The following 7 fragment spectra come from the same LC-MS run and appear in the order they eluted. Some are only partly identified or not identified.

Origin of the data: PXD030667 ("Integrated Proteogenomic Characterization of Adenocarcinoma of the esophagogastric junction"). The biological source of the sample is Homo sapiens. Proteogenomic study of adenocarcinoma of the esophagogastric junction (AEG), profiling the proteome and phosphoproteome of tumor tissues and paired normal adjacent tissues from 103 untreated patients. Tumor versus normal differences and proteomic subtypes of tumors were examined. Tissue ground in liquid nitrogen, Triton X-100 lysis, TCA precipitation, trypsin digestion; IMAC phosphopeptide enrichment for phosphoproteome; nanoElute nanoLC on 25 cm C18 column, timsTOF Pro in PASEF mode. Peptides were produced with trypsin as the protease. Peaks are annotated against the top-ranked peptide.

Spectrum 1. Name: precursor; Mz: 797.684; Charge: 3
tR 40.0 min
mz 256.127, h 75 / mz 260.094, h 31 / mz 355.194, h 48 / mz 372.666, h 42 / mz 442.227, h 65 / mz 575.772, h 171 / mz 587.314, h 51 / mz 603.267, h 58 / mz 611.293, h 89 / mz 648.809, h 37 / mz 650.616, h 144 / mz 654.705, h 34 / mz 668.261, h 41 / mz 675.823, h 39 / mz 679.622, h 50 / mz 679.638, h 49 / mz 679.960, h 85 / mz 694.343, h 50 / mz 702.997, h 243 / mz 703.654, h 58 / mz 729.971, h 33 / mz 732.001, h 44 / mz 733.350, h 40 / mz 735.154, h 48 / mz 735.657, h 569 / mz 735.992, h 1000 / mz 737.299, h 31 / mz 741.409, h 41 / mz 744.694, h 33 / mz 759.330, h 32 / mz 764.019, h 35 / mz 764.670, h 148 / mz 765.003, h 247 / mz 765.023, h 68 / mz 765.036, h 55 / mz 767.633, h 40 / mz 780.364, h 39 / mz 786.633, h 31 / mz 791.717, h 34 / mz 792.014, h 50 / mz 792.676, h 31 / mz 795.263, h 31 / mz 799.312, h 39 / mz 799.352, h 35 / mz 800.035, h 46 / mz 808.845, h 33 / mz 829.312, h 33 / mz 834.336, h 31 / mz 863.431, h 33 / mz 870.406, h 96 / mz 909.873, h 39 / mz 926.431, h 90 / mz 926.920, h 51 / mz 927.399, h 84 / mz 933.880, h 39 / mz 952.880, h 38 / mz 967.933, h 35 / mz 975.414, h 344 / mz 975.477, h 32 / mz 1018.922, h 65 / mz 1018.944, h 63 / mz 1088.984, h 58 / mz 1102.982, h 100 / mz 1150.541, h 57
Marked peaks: y7 733.350 | y8 +H 870.406 | y19++ 975.414 | y20++ +S 1018.944 | y22++ +PA 1102.982 | y22+++ 735.657 | y23+++ +S 764.670 | b4 355.194 | b5 +S 442.227 | b9 834.336 | y19-H3PO4++ 926.431 | parent-H3PO4+++ 765.036 | parent-NH3+++ 792.014 | y22+++ 13C 735.992 | y23+++ 13C 765.003
Leading candidate: VSPASPAGS(+79.97)PSADFAVHGESLGDR (confidence 80%); else VSPASPAGSPS(+79.97)ADFAVHGESLGDR (confidence 10%)

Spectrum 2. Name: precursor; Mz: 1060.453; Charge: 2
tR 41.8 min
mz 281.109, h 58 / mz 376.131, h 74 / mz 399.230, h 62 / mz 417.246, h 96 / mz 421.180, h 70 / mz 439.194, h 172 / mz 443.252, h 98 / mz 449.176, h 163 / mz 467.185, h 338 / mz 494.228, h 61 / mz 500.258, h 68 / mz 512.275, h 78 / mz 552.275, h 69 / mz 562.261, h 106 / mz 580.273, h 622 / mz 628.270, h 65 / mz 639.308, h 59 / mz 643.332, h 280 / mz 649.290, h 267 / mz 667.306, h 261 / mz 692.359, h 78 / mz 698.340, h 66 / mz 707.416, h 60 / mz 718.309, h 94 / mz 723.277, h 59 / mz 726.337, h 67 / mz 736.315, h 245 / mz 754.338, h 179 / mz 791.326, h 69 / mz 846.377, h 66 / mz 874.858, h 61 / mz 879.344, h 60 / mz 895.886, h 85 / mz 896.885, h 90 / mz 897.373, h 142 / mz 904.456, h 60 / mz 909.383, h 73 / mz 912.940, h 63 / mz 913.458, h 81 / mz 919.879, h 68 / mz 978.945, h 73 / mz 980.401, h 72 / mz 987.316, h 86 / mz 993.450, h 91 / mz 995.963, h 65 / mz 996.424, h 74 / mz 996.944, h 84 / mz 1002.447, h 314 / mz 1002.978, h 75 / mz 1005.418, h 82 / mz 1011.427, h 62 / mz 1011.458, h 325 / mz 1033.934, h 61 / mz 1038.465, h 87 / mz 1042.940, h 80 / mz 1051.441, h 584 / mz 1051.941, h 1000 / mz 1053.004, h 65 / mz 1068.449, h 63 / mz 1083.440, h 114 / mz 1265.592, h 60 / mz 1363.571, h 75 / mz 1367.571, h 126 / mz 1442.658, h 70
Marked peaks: y3 +ELR 417.246 | y7 897.373 | y9 +GE 1083.440 | y15++ 895.886 | b4 467.185 | b5 +L 580.273 | b6 +S 667.306 | b7 +S 754.338 | y13-H3PO4 1442.658 | b4-H2O 449.176 | b5-H2O 562.261 | b6-H2O 649.290 | a4 439.194 | a5 552.275 | a6 639.308 | parent-H3PO4++ 1011.458 | parent-H2O++ 1051.441 | parent-NH3++ 1051.941
Leading candidate: EAEHLSSPWGESS(+79.97)PEELR (confidence 80%); else EAEHLSSPWGES(+79.97)SPEELR (confidence 20%)

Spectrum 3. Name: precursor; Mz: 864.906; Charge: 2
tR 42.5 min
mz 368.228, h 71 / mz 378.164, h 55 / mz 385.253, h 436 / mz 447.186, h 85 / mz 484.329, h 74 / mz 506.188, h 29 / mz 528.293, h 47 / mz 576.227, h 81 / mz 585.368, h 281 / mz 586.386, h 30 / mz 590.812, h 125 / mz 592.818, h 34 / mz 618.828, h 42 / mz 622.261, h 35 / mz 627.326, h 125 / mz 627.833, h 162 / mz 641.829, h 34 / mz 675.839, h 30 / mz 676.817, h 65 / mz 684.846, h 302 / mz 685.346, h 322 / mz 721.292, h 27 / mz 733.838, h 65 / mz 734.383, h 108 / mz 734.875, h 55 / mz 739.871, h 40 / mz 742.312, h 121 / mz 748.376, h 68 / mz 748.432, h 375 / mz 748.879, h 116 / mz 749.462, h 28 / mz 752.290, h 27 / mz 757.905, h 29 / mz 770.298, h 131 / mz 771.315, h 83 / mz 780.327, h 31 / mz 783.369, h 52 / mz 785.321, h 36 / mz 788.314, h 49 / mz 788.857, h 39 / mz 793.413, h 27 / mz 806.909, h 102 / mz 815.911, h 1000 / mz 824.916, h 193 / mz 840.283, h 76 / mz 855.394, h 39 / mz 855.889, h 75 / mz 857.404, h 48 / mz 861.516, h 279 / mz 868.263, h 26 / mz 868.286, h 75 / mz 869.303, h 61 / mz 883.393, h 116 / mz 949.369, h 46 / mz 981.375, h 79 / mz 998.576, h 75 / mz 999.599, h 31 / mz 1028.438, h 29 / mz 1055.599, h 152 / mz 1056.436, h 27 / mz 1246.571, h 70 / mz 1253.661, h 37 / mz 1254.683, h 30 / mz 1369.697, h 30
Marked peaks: y3 +PIR 385.253 | y4 +V 484.329 | y5 +T 585.368 | y6 +Y 748.432 | y7 +L 861.516 | y8 +H 998.576 | y9 +G 1055.599 | y9++ 528.293 | y10++ +E 592.818 | y12++ +DS(+79.97) 733.838 | y13++ +V 783.369 | b3 +YVD 378.164 | b7 868.286 | b8 +L 981.375 | b12++ 721.292 | y3-NH3 368.228 | y11-H3PO4 1253.661 | y11-H3PO4++ 627.326 | y12-H3PO4++ 684.846 | y13-H3PO4++ 734.383 | b4-H3PO4 447.186 | b5-H3PO4 576.227 | b7-H3PO4 770.298 | b8-H3PO4 883.393 | b11-H3PO4 1246.571 | parent-H3PO4++ 815.911 | parent-H2O++ 855.889 | y11-H3PO4++ 13C 627.833 | y12-H3PO4++ 13C 685.346
Leading candidate: YVDS(+79.97)EGHLYTVPIR (confidence 99%)
Intensity explained: 72%

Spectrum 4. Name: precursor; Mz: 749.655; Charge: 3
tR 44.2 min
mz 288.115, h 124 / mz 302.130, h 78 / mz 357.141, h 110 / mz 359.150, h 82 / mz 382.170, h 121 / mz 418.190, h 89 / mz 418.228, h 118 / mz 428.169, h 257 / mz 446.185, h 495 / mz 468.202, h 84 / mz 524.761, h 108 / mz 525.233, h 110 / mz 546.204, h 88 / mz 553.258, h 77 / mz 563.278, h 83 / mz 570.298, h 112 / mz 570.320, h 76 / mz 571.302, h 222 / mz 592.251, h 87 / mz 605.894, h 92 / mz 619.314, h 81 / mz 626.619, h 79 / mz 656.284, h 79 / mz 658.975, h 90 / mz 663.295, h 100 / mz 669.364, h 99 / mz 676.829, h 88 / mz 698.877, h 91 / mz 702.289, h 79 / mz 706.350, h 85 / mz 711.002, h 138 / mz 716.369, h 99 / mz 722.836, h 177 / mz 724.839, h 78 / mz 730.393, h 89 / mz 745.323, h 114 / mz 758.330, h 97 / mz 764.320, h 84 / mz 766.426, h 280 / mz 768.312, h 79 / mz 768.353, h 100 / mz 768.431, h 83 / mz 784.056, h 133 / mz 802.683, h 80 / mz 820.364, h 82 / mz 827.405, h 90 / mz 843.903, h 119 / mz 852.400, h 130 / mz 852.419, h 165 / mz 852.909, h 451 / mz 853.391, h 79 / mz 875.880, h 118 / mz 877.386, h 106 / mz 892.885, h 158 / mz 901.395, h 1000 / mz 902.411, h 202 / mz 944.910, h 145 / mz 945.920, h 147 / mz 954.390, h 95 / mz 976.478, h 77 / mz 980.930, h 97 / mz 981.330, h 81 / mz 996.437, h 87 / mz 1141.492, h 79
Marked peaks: y4 570.298 | y5 +V 669.364 | y6 +P 766.426 | y16++ 901.395 | y17++ +S 944.910 | b3 +GTE 288.115 | b4 +A 359.150 | b5 +S 446.185 | b8 +PPQ 768.353 | b10 +NN 996.437 | y7-H3PO4++ 418.228 | y16-H3PO4++ 852.419 | y16-NH3++ 892.885 | b5-H2O 428.169 | b6-H2O 525.233 | a5 418.190 | int. TEA 302.130
Leading candidate: GTEASPPQNNSGSSS(+79.97)PVFTFR (confidence 75%); else GTEASPPQNNSGSS(+79.97)SPVFTFR (confidence 10%)

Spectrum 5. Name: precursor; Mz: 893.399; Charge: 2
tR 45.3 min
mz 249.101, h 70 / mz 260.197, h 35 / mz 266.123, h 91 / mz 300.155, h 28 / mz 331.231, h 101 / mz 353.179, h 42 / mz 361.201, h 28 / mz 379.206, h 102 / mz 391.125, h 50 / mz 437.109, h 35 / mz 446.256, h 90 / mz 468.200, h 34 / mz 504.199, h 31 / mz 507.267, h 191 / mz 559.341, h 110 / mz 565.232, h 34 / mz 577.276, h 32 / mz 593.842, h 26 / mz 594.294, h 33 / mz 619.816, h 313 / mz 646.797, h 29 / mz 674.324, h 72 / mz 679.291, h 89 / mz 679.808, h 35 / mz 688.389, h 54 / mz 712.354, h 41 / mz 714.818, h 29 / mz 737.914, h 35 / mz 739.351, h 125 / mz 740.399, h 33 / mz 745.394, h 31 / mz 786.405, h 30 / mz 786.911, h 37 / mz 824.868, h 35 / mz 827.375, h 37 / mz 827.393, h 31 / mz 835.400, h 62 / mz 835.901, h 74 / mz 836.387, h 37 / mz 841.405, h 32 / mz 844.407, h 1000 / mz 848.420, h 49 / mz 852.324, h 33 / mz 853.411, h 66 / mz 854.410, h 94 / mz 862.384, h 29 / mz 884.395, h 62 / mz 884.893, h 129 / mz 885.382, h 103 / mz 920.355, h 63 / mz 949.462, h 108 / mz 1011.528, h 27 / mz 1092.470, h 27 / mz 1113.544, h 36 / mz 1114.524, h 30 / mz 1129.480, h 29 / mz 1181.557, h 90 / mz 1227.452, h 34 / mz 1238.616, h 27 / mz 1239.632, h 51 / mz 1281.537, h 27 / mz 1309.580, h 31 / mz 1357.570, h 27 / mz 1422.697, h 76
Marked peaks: y2 +LK 260.197 | y3 +A 331.231 | y4 +D 446.256 | y5 +I 559.341 | y6 +E 688.389 | y7 +C(+57.02) 848.420 | y8 +T 949.462 | y13++ 824.868 | b2 +HQ 266.123 | b3 +I 379.206 | b4 +Q 507.267 | b9 1227.452 | y10-H3PO4 1181.557 | y12-H3PO4 1422.697 | b2-NH3 249.101 | b3-H2O 361.201 | b6-H3PO4 739.351 | b7-H2O 920.355 | b9-H3PO4 1129.480 | b9-H3PO4++ 565.232 | b11-H3PO4 1357.570 | b11-H3PO4++ 679.291 | b12-H3PO4++ 714.818 | parent-H3PO4++ 844.407 | parent-H2O++ 884.395 | parent-NH3++ 884.893 | int. IDA 300.155 | int. TC(+57.02)E 391.125
Leading candidate: HQIQS(+79.97)YTC(+57.02)EIDALK (confidence 90%); else HQIQSYT(+79.97)C(+57.02)EIDALK (confidence 10%)
Intensity explained: 63%

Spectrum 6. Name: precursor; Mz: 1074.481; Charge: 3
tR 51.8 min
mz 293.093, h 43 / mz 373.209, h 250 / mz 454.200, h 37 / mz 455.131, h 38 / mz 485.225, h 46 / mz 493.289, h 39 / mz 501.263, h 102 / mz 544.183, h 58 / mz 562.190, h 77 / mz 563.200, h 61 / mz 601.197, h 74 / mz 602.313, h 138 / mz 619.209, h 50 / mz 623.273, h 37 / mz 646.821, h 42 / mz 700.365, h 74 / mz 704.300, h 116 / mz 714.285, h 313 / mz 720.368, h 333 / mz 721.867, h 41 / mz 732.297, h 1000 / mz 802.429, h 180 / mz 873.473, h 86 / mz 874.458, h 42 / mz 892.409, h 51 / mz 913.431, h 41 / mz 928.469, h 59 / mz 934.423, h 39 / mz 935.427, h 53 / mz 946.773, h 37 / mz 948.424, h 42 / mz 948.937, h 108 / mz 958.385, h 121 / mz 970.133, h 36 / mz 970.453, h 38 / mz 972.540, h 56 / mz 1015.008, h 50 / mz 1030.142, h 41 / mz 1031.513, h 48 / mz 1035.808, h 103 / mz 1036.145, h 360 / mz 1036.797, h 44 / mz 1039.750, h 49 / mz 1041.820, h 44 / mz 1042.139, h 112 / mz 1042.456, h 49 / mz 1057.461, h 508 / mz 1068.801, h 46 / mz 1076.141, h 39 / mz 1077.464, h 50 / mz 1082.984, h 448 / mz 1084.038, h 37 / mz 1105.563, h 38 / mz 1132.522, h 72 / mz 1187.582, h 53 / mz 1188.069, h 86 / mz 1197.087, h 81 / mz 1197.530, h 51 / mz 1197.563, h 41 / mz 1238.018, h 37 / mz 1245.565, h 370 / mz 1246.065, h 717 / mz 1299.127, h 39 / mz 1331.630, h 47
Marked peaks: y3 +PEK 373.209 | y4 +Q 501.263 | y5 +T 602.313 | y7 +SL 802.429 | y8 +A 873.473 | y9 +V 972.540 | y14++ 720.368 | y18++ 934.423 | y21++ +PAE 1082.984 | y22++ +V 1132.522 | y24++ +PE 1245.565 | b6 562.190 | b7 +G 619.209 | b8 +L 732.297 | b10 +PE 958.385 | b11 +V 1057.461 | b6-H2O 544.183 | b7-H2O 601.197 | b8-H2O 714.285 | a8 704.300 | parent-H3PO4+++ 1041.820 | parent-NH3+++ 1068.801 | y24++ 13C 1246.065
Leading candidate: SC(+57.02)DGAAGLPEVPAESSSS(+79.97)PPGSEVASLTQPEK (confidence 50%); else SC(+57.02)DGAAGLPEVPAESSS(+79.97)SPPGSEVASLTQPEK (confidence 20%); else SC(+57.02)DGAAGLPEVPAESS(+79.97)SSPPGSEVASLTQPEK (confidence 10%); else SC(+57.02)DGAAGLPEVPAES(+79.97)SSSPPGSEVASLTQPEK (confidence 10%)

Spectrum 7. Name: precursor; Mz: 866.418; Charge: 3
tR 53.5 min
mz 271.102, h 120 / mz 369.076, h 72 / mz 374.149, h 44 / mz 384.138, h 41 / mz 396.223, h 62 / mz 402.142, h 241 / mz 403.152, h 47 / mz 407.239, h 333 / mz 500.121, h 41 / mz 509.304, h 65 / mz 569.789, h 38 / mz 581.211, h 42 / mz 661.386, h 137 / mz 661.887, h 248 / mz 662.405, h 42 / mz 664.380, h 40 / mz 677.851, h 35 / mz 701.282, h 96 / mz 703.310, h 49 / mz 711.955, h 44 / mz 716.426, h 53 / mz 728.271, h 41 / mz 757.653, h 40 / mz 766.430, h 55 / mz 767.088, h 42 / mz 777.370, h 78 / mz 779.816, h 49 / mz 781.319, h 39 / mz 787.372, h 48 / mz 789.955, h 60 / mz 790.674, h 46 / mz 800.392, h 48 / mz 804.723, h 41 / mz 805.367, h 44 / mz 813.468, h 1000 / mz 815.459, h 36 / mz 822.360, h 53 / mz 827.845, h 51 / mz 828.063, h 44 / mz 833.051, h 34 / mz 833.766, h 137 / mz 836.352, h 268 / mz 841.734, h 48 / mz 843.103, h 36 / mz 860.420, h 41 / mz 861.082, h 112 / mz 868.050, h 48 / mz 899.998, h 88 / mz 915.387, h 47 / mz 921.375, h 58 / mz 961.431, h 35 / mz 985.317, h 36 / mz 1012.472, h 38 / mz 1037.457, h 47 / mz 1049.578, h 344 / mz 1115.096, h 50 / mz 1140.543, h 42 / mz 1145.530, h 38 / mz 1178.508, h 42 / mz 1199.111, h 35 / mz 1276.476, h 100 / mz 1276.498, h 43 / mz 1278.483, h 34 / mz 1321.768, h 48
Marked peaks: y6 716.426 | y7 +P 813.468 | y7++ 407.239 | y12 1321.768 | y12++ 661.386 | y15++ +SAV 789.955 | y17++ +GY 899.998 | y20++ +PTT 1049.578 | y21++ +M 1115.096 | b3 +S(+79.97)NS 369.076 | b4 +M 500.121 | b12 1276.498 | b3-H3PO4 271.102 | b4-H3PO4 402.142 | b7-H3PO4 701.282 | b9-H3PO4 921.375 | b12-H3PO4 1178.508 | parent-H3PO4+++ 833.766 | parent-H2O+++ 860.420 | int. PANI 396.223 | int. PANII 509.304
Leading candidate: S(+79.97)NSMPTTGYSAVPANIIPPPHPLR (confidence 75%); else SNS(+79.97)MPTTGYSAVPANIIPPPHPLR (confidence 10%)